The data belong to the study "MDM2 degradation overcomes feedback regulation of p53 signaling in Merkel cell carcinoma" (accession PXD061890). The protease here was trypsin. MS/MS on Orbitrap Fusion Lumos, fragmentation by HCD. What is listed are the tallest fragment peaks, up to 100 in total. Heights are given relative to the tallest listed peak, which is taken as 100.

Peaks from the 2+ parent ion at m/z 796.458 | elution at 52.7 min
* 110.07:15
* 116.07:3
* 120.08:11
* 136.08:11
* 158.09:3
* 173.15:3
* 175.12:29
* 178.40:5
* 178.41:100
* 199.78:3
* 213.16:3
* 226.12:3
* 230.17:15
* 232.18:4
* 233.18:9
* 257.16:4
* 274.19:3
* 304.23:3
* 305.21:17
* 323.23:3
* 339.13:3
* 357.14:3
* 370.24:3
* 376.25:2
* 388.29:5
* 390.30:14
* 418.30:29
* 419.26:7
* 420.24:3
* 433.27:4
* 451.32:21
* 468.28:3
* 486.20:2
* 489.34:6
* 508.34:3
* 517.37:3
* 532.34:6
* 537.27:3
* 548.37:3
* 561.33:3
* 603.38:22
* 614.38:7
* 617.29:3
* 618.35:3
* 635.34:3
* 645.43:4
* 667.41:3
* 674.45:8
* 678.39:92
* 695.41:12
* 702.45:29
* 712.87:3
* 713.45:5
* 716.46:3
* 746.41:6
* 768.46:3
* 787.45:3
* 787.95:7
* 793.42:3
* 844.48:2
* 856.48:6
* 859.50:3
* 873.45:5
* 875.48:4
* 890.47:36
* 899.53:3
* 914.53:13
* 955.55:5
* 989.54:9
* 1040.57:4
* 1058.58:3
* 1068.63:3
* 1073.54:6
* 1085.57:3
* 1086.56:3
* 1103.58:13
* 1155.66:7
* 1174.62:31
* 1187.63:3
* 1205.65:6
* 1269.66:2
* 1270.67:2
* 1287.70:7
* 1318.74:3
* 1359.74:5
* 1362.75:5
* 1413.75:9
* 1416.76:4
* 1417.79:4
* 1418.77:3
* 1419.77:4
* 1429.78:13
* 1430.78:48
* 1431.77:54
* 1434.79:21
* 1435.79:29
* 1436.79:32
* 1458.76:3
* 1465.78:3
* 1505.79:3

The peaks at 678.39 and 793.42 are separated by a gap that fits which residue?
The two peaks differ by 115.03; this matches aspartate (D), residue mass 115.03.

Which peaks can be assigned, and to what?
120.08 imm(F)
158.09 y1-NH3
175.12 y1
257.16 y2-NH3
274.19 y2
305.21 whole tag
357.14 internal PDGS
370.24 y3-NH3
390.30 a1
418.30 b1
489.34 b2
603.38 b3
617.29 internal PDGSFL
674.45 a4
678.39 y6
702.45 b4
787.45 precursor-H2O 2+
787.95 precursor-NH3 2+
793.42 y7
873.45 y8-NH3
890.47 y8
914.53 b6
989.54 y9
1040.57 b8-H2O
1058.58 b8
1085.57 y10-H2O
1086.56 y10-NH3
1103.58 y10
1174.62 y11
1187.63 b9-H2O
1205.65 b9
1318.74 b10
1417.79 b11

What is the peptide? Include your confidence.
(+304.21)-LANVPDGSFLVR (99%)

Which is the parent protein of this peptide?
Suppressor of cytokine signaling 6 (SOCS6, O14544), residues 398 to 409.

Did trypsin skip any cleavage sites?
No missed cleavages.

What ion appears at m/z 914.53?
That peak, m/z 914.53, is b6: the first 6 residues (LANVPD), charge 1+.